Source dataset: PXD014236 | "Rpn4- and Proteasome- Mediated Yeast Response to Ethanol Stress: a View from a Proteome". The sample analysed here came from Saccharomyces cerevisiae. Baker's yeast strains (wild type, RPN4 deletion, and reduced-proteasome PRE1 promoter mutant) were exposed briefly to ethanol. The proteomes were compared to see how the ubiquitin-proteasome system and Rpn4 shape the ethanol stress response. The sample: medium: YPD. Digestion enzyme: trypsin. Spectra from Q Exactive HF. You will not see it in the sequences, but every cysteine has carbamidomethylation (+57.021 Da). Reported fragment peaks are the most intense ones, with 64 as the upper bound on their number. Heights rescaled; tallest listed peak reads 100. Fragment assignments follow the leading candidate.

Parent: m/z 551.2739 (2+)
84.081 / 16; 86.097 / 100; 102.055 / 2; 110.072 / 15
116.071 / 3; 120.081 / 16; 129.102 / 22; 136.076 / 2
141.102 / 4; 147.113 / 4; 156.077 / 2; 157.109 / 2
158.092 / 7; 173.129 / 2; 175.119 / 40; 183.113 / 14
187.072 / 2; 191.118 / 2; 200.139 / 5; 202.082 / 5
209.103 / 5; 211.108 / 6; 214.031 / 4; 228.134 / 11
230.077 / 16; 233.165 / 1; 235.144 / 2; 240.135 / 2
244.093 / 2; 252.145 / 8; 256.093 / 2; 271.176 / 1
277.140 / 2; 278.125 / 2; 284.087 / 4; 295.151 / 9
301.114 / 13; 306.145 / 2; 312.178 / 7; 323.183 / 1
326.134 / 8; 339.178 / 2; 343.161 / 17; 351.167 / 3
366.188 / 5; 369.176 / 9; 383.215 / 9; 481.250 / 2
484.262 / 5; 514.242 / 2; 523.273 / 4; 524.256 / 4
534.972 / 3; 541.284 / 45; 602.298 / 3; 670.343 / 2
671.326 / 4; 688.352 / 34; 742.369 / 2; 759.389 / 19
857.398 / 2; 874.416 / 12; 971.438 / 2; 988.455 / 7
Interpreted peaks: 86.097: imm L/I | 541.284: y5 | 175.119: y1 | 688.352: y6 | 759.389: y7 | 343.161: b3 | 230.077: int. ND | 120.081: imm F | 110.072: imm H | 301.114: int. NDA | 874.416: y8 | 228.134: b2 | 295.151: y2-NH3 | 383.215: y3 | 326.134: b3-NH3 | 158.092: y1-NH3 | 312.178: y2 | 988.455: y9 | 211.108: b2-NH3 | 209.103: int. AH | 202.082: int. ND-CO | 484.262: y4 | 200.139: a2 | 366.188: y3-NH3 | 671.326: y6-NH3 | 524.256: y5-NH3 | 523.273: y5-H2O | 187.072: int. DA | 670.343: y6-H2O | 971.438: y9-NH3 | 157.109: y1-H2O | 742.369: y7-NH3 | 306.145: int. FGT
Likeliest peptide: INDAFGTAHR
Match probability: 0.99
Molecular formula: C47H72N16O15
Calculated mass: 1100.5363 Da
Precursor error: -2.8 ppm
Explained intensity: 77%
Backbone bonds with an ion: 9 of 9
Source protein: Phosphoglycerate kinase (PGK1, P00560)
Protein positions: 160-169
Protein's organism: Saccharomyces cerevisiae
Stretches of unproven order: none